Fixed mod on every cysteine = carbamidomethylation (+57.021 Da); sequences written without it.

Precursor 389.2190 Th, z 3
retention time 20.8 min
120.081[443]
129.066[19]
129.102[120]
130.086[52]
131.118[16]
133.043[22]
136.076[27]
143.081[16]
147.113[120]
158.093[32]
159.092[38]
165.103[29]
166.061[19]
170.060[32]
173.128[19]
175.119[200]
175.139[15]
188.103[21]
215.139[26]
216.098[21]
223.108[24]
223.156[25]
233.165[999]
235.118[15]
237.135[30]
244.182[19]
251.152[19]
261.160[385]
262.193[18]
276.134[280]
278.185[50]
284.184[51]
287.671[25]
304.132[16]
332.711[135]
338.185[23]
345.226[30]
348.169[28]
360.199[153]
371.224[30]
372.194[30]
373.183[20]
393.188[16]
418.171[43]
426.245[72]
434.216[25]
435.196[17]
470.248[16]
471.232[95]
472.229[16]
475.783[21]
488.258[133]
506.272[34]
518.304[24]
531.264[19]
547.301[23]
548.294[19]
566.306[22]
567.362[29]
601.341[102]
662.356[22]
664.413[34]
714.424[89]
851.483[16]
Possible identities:
1) NTVHIIQGQR, probability 99%
Molecular formula: C49H84N18O15 | Calculated monoisotopic mass: 1164.6364 Da | Cleavages seen: 7 of 9 | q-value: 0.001 | Termini: one end was not made by the enzyme | Stretches of unproven order: N1-T2, G8-Q9
Fragment ions: 158.093 [y1-NH3], 175.119 [y1], 188.103 [a2], 216.098 [b2], 338.185 [int TVH], 360.199 [y3], 426.245 [y7 2+], 434.216 [b4-H2O], 435.196 [b4-NH3], 470.248 [y4-H2O], 471.232 [y4-NH3], 475.783 [y8 2+], 488.258 [y4], 547.301 [b5-H2O], 601.341 [y5], 714.424 [y6], 851.483 [y7]

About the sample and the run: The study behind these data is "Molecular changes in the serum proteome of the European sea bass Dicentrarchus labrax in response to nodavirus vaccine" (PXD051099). Organism of origin: Dicentrarchus labrax. The sample: material: blood serum. Proteolytic enzyme: trypsin. Recorded on Orbitrap Exploris 480.